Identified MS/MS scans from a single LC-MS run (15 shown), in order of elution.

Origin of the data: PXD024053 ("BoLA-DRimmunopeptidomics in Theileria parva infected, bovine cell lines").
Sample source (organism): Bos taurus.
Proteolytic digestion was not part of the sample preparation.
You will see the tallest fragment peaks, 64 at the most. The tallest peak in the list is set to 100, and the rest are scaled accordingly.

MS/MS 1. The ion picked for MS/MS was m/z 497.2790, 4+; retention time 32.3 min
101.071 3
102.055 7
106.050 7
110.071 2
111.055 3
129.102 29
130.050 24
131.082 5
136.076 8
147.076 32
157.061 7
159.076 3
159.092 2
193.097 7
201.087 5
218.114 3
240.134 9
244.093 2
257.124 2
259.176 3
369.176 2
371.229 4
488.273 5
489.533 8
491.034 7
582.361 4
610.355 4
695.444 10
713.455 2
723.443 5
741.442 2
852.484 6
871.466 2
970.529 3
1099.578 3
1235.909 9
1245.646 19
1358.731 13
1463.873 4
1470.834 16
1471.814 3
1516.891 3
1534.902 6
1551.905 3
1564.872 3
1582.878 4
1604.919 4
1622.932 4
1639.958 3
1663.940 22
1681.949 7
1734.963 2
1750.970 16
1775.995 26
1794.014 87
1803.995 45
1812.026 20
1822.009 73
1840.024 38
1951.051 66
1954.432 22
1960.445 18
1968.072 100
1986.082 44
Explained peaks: y1+ at 147.076, y2+ at 218.114, y11+ at 1245.646, y12+ at 1358.731, y13+ at 1471.814, b6++ at 371.229, b14+ at 1681.949, b16+ at 1840.024, y1-NH3+ at 130.050, y2-NH3+ at 201.087, y8-NH3+ at 871.466, y10-NH3+ at 1099.578, y14-NH3+ at 1582.878, b2-H2O+ at 240.134, b3-H2O+ at 369.176, b5-H2O+ at 610.355, b6-H2O+ at 723.443, b7-H2O+ at 852.484, b13-H2O+ at 1534.902, b14-H2O+ at 1663.940, b15-H2O+ at 1750.970, b16-H2O+ at 1822.009, a1+ at 102.055, a16+ at 1812.026, precursor+ at 1986.082, imm. Q at 101.071
Assignment: EKEKLIEVERVKAESAQ, 0.90
From protein: Guanylate binding protein 1 (GBP1, F1MY62)

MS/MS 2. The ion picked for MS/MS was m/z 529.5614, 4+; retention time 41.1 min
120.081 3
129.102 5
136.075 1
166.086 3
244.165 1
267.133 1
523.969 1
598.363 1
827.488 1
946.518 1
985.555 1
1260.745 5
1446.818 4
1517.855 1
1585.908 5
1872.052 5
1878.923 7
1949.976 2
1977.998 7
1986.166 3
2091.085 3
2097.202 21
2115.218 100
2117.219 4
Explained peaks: y2+ at 244.165, y11+ at 1260.745, y12+ at 1446.818, y13+ at 1517.855, y17+ at 1986.166, b5+ at 598.363, b16+ at 1872.052, y1-H2O+ at 129.102, precursor+ at 2115.218, imm. F at 120.081
Assignment: ERALKAWSVARLSQKFPK, 0.90
From protein: Albumin (ALB, P02769)

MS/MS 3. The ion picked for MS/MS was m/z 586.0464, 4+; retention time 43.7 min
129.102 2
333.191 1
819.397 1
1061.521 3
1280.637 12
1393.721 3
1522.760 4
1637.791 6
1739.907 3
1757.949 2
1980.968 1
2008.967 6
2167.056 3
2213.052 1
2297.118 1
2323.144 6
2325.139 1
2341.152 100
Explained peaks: y2+ at 333.191, y6+ at 819.397, y8+ at 1061.521, b11+ at 1280.637, b12+ at 1393.721, b13+ at 1522.760, b14+ at 1637.791, b17+ at 2008.967, y1-H2O+ at 129.102, a17+ at 1980.968, precursor+ at 2341.152
Assignment: YSRGRLTVMTDLEDKNEWK, 0.90
From protein: LMAN2 protein (LMAN2, A6QP36)

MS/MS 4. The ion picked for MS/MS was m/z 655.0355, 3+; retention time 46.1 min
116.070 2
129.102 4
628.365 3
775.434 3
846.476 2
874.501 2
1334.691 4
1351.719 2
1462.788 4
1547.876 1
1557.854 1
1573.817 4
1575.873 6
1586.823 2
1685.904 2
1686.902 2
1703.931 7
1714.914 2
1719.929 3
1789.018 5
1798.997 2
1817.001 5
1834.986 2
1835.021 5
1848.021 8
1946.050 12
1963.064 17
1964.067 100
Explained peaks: y1+ at 116.070, y13+ at 1547.876, y16+ at 1834.986, b6+ at 628.365, b7+ at 775.434, b8+ at 874.501, b15+ at 1719.929, b16+ at 1848.021
Assignment: KAESLVFVQTDKPIYKP, 0.90
From protein: Pregnancy zone protein (LOC506828, F1MJK3)
Probably co-isolated: EQRGGRVFIYQKIQLE [z=3] - b11+ at 1334.691, b12+ at 1462.788, b13+ at 1575.873, b14+ at 1703.931, y15+ at 1835.021

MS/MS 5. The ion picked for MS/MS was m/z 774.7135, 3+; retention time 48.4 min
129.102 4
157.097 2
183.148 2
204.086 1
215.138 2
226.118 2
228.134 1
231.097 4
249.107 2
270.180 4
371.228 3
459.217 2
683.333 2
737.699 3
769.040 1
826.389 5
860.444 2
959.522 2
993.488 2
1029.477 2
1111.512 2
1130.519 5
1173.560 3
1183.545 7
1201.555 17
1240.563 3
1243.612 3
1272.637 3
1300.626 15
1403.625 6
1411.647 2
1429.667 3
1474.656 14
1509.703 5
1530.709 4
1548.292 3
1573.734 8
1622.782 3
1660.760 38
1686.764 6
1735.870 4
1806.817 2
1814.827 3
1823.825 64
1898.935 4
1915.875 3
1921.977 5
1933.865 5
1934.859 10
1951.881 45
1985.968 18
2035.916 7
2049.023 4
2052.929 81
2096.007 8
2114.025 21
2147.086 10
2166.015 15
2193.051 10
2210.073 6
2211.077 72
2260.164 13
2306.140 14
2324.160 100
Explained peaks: y7+ at 826.389, y10+ at 1111.512, y11+ at 1240.563, y12+ at 1403.625, y13+ at 1474.656, y14+ at 1573.734, y15+ at 1660.760, y16+ at 1823.825, y17+ at 1951.881, y18+ at 2052.929, y19+ at 2166.015, b2+ at 157.097, b3+ at 270.180, b4+ at 371.228, y17-H2O+ at 1933.865, y17-NH3+ at 1934.859, y18-NH3+ at 2035.916, a2+ at 129.102, int(IT) at 215.138
Assignment: GVITQYSVAYEAVDGEDRGRH, 0.99
From protein: Receptor-type tyrosine-protein phosphatase F (PTPRF, A7MBJ4)
Probably co-isolated: LPQSYLIHEHM[+15.9949]VITDRIEN [z=3] - y7+ at 860.444, y10+ at 1243.612, y12+ at 1509.703, y13+ at 1622.782, y14+ at 1735.870, y15+ at 1898.935, y16+ at 1985.968, y17+ at 2114.025, y18+ at 2211.077

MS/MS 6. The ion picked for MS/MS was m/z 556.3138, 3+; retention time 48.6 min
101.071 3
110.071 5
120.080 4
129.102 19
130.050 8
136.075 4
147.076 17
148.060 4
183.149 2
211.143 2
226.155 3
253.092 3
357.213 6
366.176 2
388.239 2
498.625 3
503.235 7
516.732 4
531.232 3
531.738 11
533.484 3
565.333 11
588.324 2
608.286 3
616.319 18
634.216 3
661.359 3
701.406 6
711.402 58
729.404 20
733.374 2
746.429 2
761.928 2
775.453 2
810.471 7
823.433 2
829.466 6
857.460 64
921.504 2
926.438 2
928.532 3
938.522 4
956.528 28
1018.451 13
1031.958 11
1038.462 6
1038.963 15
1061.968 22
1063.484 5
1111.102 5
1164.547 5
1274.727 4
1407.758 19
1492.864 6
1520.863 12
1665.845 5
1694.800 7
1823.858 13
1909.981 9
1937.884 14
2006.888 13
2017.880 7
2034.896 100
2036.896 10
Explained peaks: y1+ at 147.076, y3+ at 357.213, y6+ at 711.402, y7+ at 810.471, y8+ at 938.522, b2+ at 253.092, b3+ at 366.176, b4+ at 503.235, b5+ at 616.319, b6+ at 729.404, b7+ at 857.460, b8+ at 956.528, b12+ at 1407.758, b13+ at 1520.863, y1-NH3+ at 130.050, y8-NH3+ at 921.504, a5+ at 588.324, a6+ at 701.406, a7+ at 829.466, a8+ at 928.532, a13+ at 1492.864, int(PI-CO) at 183.149, int(PI) at 211.143, int(PK) at 226.155, int(PKEPI) at 565.333, imm. Q at 101.071, imm. H at 110.071
Assignment: DHLHLIQVPKEPIQ, 0.99
From protein: Multifunctional methyltransferase subunit TRM112-like protein (TRMT112, Q2KIA2)

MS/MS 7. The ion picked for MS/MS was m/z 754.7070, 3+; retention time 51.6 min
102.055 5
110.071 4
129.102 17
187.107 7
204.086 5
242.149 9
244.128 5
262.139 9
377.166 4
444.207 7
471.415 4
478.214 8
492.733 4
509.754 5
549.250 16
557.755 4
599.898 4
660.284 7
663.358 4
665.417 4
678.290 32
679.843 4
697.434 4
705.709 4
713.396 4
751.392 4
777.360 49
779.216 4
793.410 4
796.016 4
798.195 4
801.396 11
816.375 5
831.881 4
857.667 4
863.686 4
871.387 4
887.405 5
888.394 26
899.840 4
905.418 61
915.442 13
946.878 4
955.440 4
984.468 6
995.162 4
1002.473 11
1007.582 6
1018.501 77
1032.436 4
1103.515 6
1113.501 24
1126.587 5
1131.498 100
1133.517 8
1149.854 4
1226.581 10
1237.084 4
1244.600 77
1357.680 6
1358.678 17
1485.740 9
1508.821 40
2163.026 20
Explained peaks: y2+ at 262.139, y3+ at 377.166, y4+ at 478.214, y5+ at 549.250, y6+ at 678.290, y7+ at 777.360, y8+ at 905.418, y9+ at 1018.501, y9++ at 509.754, y19+ at 2163.026, b2+ at 187.107, b7+ at 801.396, b8+ at 915.442, b9+ at 1002.473, b11+ at 1244.600, b12+ at 1357.680, b13+ at 1485.740, y2-H2O+ at 244.128, y6-H2O+ at 660.284, y8-H2O+ at 887.405, y8-NH3+ at 888.394, y8-H2O++ at 444.207, b9-H2O+ at 984.468, b9-H2O++ at 492.733, b10-H2O+ at 1113.501, b11-H2O+ at 1226.581, int(IQ) at 242.149, imm. E at 102.055
Assignment: VSEDKEINSEIIQVEATDKD, 0.99
From protein: FAT atypical cadherin 1 (FAT1, A0A3Q1M5W5)

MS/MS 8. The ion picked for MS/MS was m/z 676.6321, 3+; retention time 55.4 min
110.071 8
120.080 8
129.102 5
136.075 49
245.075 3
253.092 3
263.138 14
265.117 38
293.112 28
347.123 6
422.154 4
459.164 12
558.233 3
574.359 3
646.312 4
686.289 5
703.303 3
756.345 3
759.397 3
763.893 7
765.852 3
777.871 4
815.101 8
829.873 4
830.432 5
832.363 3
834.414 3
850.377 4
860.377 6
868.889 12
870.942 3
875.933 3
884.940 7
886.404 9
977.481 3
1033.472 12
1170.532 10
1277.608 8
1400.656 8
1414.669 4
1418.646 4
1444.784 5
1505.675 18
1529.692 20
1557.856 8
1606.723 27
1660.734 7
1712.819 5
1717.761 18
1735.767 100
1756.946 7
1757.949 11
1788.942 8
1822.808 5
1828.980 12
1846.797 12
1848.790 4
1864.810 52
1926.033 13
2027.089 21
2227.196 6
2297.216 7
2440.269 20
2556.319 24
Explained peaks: y4+ at 459.164, y5+ at 558.233, y6+ at 686.289, y8+ at 886.404, y9+ at 1033.472, y10+ at 1170.532, y12+ at 1418.646, y13+ at 1505.675, y14+ at 1606.723, y15+ at 1735.767, y16+ at 1864.810, b2+ at 293.112, b3+ at 422.154, y15-H2O+ at 1717.761, y16-H2O+ at 1846.797, a2+ at 265.117, int(HD) at 253.092, imm. H at 110.071, imm. F at 120.080, imm. Y at 136.075
Assignment: YEETSTFHFTVQVHDMG, 0.99
From protein: FAT atypical cadherin 1 (FAT1, A0A3Q1M5W5)

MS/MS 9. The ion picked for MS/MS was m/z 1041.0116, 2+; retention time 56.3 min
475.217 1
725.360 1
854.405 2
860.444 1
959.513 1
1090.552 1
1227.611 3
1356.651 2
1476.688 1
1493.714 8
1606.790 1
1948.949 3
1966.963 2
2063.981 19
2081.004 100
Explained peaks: y7+ at 860.444, y8+ at 959.513, y9+ at 1090.552, y10+ at 1227.611, y11+ at 1356.651, y12+ at 1493.714, y13+ at 1606.790, b4+ at 475.217, b6+ at 725.360, b7+ at 854.405, b16+ at 1948.949, y12-NH3+ at 1476.688, precursor+ at 2081.004
Assignment: [-17.0265]-QSYLIHEHMVITDRIEN, 0.99
From protein: Integral membrane protein 2B (ITM2B, Q3T0P7)

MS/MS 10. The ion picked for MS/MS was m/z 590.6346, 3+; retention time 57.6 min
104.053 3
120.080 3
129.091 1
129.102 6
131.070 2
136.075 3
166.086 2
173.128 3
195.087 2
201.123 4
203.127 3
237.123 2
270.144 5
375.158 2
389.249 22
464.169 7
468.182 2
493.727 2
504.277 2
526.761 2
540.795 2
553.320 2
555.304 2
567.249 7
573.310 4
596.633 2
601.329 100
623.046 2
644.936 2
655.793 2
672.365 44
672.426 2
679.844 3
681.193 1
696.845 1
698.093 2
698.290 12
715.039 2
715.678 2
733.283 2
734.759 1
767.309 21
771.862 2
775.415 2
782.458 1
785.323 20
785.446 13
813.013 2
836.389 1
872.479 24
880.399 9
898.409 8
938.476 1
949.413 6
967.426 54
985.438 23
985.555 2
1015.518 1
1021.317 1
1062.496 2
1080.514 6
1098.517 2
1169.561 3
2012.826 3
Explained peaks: y3+ at 389.249, y4+ at 504.277, y5+ at 601.329, y6+ at 672.365, y7+ at 785.446, y8+ at 872.479, y9+ at 985.555, b2+ at 195.087, b5+ at 468.182, b6+ at 567.249, b7+ at 698.290, b8+ at 785.323, b9+ at 898.409, b10+ at 985.438, b11+ at 1098.517, b12+ at 1169.561, b8-H2O+ at 767.309, b9-H2O+ at 880.399, b10-H2O+ at 967.426, b11-H2O+ at 1080.514, int(SL-CO) at 173.128, int(SL) at 201.123, imm. M at 104.053
Assignment: GHTGDVMSLSLAPDTRL, 0.99
From protein: Guanine nucleotide-binding protein G(I)/G(S)/G(T) subunit beta-1 (GNB1, P62871)

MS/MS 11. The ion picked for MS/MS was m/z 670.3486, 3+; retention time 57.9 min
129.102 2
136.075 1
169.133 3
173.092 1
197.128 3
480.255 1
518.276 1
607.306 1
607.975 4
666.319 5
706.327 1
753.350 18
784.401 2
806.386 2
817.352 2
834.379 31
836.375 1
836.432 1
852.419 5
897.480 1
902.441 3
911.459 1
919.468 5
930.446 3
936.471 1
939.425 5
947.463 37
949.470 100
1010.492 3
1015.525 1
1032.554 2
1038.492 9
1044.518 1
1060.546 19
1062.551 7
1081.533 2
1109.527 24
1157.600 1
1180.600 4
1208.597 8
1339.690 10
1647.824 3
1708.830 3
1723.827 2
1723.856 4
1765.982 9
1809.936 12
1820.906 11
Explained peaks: y4+ at 480.255, y6+ at 666.319, y7+ at 753.350, y8+ at 852.419, y9+ at 949.470, y10+ at 1062.551, b6+ at 706.327, b7+ at 834.379, b8+ at 947.463, b9+ at 1060.546, b10+ at 1157.600, b7-NH3+ at 817.352, a7+ at 806.386, a8+ at 919.468, a9+ at 1032.554, int(PV-CO) at 169.133, int(PV) at 197.128, imm. Y at 136.075
Assignment: YPKADMQILPVSGEFSRA, 0.90
From protein: Hexosyltransferase (CHSY1, F6PU96)

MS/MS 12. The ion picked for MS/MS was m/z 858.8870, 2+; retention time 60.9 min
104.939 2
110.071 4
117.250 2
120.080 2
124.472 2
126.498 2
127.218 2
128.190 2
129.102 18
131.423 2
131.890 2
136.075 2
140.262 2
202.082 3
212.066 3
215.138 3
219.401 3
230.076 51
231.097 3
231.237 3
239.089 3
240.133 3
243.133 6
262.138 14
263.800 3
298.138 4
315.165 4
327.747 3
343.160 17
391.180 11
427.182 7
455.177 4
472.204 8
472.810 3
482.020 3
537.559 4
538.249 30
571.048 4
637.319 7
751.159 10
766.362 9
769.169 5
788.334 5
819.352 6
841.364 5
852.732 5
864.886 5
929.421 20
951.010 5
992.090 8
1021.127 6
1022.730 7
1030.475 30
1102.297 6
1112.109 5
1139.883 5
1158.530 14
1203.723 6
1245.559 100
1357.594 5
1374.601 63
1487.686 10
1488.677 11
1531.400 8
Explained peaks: y2+ at 262.138, y3+ at 391.180, y4+ at 538.249, y5+ at 637.319, y6+ at 766.362, y7+ at 929.421, y8+ at 1030.475, y9+ at 1158.530, y10+ at 1245.559, y11+ at 1374.601, y12+ at 1487.686, b2+ at 230.076, b3+ at 343.160, b4+ at 472.204, b7+ at 788.334, b2-H2O+ at 212.066, b4-NH3+ at 455.177, a2+ at 202.082, a3+ at 315.165, int(LE-CO) at 215.138, int(LE) at 243.133, imm. F at 120.080, imm. Y at 136.075, y12+ isotope at 1488.677
Assignment: DNLESQTYEVFEKD, 0.99
From protein: Protein arginine N-methyltransferase 5 (PRMT5, A7YW45)

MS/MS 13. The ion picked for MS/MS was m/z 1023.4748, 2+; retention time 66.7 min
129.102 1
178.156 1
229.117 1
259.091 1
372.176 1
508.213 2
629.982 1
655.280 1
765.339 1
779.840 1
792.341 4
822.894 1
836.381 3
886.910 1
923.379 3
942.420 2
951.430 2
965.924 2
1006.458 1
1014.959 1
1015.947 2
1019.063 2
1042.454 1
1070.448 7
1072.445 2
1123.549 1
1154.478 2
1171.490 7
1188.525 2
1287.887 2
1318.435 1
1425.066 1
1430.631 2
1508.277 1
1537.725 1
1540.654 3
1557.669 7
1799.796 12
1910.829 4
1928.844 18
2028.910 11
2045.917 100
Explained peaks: y9+ at 1123.549, b5+ at 508.213, b6+ at 655.280, b7+ at 792.341, b8+ at 923.379, b9+ at 1070.448, b10+ at 1171.490, b13+ at 1557.669, b15+ at 1799.796, b16+ at 1928.844, y2-H2O+ at 229.117, b10-NH3+ at 1154.478, b13-NH3+ at 1540.654, b16-H2O+ at 1910.829, a9+ at 1042.454, precursor-NH3++ at 1014.959, precursor+ at 2045.917, int(EEL) at 372.176
Assignment: [-17.0265]-QPGQNFHMFTKEELEEV, 0.90
From protein: Proteasome subunit alpha type-5 (PSMA5, Q5E987)

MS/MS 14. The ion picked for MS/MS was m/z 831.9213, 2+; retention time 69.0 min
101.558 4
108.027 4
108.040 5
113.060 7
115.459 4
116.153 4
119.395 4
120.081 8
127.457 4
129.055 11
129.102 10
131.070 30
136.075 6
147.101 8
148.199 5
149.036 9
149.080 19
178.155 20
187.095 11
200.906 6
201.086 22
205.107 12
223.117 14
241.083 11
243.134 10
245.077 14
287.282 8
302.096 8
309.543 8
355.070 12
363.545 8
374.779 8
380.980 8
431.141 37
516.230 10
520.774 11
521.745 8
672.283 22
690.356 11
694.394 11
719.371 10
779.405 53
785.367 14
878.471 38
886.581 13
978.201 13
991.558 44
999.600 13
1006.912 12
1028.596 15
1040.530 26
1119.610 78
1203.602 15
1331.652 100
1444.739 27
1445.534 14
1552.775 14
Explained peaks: y6+ at 779.405, y7+ at 878.471, y8+ at 991.558, y9+ at 1119.610, b3+ at 302.096, b4+ at 431.141, b6+ at 672.283, b7+ at 785.367, b9+ at 1040.530, b9++ at 520.774, b10+ at 1203.602, b11+ at 1331.652, b12+ at 1444.739, y2-H2O+ at 201.086, int(EL) at 243.134, int(DE) at 245.077, imm. Y at 136.075
Assignment: DADELQLVRYQIEA, 0.99
From protein: FAT atypical cadherin 1 (FAT1, A0A3Q1M5W5)

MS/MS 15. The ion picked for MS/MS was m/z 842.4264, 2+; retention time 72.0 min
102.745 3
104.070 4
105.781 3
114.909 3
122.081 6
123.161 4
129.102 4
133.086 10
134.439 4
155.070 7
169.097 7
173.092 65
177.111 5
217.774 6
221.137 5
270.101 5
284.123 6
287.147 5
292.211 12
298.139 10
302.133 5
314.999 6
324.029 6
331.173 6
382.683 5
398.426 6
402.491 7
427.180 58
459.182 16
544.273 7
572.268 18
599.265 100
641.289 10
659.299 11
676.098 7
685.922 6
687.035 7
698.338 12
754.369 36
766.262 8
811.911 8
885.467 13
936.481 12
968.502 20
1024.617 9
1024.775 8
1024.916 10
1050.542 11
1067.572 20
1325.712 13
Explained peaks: y2+ at 173.092, y3+ at 302.133, y6+ at 599.265, y7+ at 698.338, b4+ at 459.182, b5+ at 572.268, b6+ at 659.299, b8+ at 885.467, y3-H2O+ at 284.123, b6-H2O+ at 641.289, b7-H2O+ at 754.369, b9-H2O+ at 968.502, b10-H2O+ at 1067.572, a5+ at 544.273, int(PA) at 169.097, int(PAE) at 298.139, int(PAEE) at 427.180
Assignment: SDQQISILTVPAEEPG, 0.99
From protein: Rab proteins geranylgeranyltransferase component A (CHM, F1MS24)